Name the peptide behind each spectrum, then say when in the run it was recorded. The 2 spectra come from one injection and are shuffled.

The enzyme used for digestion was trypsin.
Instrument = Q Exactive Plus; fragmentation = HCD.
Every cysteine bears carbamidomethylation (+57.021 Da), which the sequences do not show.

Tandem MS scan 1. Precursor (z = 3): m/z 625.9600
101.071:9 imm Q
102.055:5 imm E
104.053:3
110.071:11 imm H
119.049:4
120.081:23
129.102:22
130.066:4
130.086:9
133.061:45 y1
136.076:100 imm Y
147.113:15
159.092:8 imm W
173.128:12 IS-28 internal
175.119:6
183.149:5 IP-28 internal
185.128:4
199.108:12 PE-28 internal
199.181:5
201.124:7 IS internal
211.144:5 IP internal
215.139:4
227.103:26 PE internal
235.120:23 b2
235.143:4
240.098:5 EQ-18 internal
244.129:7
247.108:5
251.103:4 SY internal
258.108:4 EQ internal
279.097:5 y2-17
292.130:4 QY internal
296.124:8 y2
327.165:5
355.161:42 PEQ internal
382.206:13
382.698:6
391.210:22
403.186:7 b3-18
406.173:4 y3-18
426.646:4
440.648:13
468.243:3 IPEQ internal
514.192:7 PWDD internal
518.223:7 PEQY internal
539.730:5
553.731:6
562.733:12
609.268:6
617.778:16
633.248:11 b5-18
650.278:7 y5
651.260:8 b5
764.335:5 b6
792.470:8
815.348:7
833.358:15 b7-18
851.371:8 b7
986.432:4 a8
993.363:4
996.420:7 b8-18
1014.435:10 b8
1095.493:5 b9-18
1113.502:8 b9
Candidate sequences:
- HPWDDISYVIPEQYN, secure, 99%
RT: 60.7 min

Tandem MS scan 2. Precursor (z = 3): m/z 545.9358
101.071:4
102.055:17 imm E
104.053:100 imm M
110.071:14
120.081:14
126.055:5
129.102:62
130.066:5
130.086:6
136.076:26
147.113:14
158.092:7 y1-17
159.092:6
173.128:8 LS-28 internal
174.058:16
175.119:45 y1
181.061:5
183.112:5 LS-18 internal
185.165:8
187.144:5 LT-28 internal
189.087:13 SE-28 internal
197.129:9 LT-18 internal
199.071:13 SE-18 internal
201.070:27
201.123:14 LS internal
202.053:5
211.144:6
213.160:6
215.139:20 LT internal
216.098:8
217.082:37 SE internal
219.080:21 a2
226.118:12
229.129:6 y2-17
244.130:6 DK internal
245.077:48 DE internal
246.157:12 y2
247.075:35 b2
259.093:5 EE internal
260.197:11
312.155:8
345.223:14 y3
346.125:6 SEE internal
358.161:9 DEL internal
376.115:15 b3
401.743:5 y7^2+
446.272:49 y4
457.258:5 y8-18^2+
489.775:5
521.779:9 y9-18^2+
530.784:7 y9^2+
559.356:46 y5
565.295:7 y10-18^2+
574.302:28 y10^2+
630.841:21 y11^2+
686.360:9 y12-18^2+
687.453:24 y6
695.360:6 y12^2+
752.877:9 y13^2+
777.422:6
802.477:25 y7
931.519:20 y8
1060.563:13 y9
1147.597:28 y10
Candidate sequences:
- MDELSEEDKLTVAR, secure, 99%
RT: 33.0 min